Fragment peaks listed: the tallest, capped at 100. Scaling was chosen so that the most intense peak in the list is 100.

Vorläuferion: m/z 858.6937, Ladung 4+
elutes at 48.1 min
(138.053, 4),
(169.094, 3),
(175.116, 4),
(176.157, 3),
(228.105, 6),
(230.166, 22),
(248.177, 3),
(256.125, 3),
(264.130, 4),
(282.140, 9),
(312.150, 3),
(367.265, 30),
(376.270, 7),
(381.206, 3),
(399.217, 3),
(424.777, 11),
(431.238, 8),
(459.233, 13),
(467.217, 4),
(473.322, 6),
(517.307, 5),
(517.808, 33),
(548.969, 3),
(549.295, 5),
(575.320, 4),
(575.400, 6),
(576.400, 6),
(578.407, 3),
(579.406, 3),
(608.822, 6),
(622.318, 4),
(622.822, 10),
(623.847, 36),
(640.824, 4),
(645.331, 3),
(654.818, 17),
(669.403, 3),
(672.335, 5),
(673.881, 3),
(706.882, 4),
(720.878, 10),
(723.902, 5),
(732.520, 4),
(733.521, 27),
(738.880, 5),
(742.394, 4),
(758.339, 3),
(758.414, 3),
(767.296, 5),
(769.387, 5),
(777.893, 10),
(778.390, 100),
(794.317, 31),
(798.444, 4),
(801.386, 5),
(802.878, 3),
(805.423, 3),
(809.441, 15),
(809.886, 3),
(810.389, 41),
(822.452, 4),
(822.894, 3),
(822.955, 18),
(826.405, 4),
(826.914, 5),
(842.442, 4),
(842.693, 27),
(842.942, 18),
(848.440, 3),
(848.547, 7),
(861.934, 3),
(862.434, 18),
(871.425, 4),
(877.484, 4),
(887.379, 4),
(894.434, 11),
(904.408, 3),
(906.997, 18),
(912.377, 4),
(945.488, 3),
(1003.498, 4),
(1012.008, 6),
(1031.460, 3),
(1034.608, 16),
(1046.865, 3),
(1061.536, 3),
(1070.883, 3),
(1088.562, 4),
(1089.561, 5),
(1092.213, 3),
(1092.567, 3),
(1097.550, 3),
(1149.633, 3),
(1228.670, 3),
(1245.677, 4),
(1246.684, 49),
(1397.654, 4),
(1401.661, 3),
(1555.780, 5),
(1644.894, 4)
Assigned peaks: y1 +K[+229.1629] 376.270, y2 +K[+229.1629] 733.521, y2²⁺ 367.265, y3 +N[+0.9840] 848.547, y3²⁺ 424.777, y5 +GE 1034.608, y5²⁺ 517.808, y6 +D 1149.633, y6²⁺ 575.320, y7 +P 1246.684, y7²⁺ 623.847, y9²⁺ +TV 723.902, y11 +PT 1644.894, y11²⁺ 822.955, y11³⁺ 548.969, y13²⁺ +PA 906.997, b3 +[+229.1629]-GGD 459.233, b8²⁺ 654.818, b11²⁺ +PVD 810.389, b13²⁺ +PA 894.434, y7-H2O 1228.670, b6-CH4SO 758.339, b7-CH4SO 887.379, b11-CH4SO 1555.780, b11-H2O²⁺ 801.386, a3 431.238, prec-CH4SO⁴⁺ 842.693, internal-PA 169.094, internal-PVD 312.150, internal-PTTV 399.217, internal-K[+229.1629]PVD 669.403, internal-PDGEN[+0.9840]K[+229.1629] 871.425, tag ion 230.166, prec-CH4SO⁴⁺+i 842.942
Proposed peptides:
1) [+229.1629]-GGDM[+15.9949]SEEK[+229.1629]PVDPAPTTVPDGEN[+0.9840]K[+229.1629]K[+229.1629]: 90%
PTMs: a TMT 6/10/11-plex tag on the N-terminus, oxidation on M4, a TMT 6/10/11-plex tag on K8, deamidation on N22, a TMT 6/10/11-plex tag on K23 and a TMT 6/10/11-plex tag on K24
Formula: C136[13C]16H247N31[15N]4O51S
Calculated monoisotopic mass: 3430.7949 Da
Matched intensity: 52%
Bond coverage: 11 of 23
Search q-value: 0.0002
Source protein: Thioredoxin-related transmembrane protein 2 (Tmx2, Q9D710)
Species: Mus musculus
Precursor neutral mass: 3430.746 Da

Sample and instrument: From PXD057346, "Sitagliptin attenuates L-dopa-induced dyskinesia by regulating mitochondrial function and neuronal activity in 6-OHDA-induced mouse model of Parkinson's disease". Taxon: Mus musculus. Conditions of this sample: run type: fraction series; material: striatum; mixed conditions: vehicle + L-dopa and sitagliptin + L-dopa; fraction: fraction 01. Proteins were cut into peptides with trypsin. Instrument = Orbitrap Exploris 240; fragmentation = HCD.